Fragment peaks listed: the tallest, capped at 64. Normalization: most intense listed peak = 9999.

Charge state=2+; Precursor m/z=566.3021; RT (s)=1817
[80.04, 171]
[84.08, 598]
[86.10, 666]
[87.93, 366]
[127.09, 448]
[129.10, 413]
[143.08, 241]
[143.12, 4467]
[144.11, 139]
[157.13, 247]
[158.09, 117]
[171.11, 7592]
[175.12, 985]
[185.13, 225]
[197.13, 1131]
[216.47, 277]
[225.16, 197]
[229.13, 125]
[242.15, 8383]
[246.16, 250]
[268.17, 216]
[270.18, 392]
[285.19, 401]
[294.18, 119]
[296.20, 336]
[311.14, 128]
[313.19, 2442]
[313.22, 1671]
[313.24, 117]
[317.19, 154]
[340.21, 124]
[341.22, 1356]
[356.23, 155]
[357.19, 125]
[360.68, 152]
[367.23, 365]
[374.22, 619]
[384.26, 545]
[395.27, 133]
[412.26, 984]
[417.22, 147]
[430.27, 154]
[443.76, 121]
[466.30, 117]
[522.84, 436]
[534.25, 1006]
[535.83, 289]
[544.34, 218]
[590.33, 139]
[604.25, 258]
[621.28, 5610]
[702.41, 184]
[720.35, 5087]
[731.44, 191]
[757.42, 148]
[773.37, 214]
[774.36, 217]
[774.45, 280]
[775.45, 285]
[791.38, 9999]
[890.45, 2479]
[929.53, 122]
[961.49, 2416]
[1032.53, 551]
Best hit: VAAVAVSC[Carbamidomethyl]GAAR
Conf.: 99%
PTMs: carbamidomethylation on C8 | Elemental formula: C46H82N16O15S | Monoisotopic mass: 1130.5866 Da | Precursor mass error: +2.7 ppm | Cleavages seen: 11 of 11 | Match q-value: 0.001 | Specificity: one end was not made by the enzyme | Order not fixed by the main ion series: none
Peak identities: 143.08 internal-AA, 143.12 a2, 158.09 y1-17, 171.11 b2, 175.12 y1, 229.13 y2-17, 242.15 b3, 246.16 y2, 270.18 internal-VAV, 311.14 y6^2, 313.19 internal-AAVA, 313.22 a4, 317.19 y3, 341.22 b4, 357.19 y4-17, 360.68 y7^2, 374.22 y4, 384.26 a5, 412.26 b5, 534.25 y5, 604.25 y6-17, 621.28 y6, 720.35 y7, 773.37 y8-18, 774.36 y8-17, 791.38 y8, 890.45 y9, 961.49 y10, 1032.53 y11

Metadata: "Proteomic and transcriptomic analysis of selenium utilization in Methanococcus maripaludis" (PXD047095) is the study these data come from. The sample under study is from Methanococcus maripaludis. Conditions of this sample: strain: JJ (DSM 2067); genome: CP026606; material: cells; medium: McSe medium. Enzyme: trypsin. The mass spectrometer used was Q Exactive, with HCD as the fragmentation method.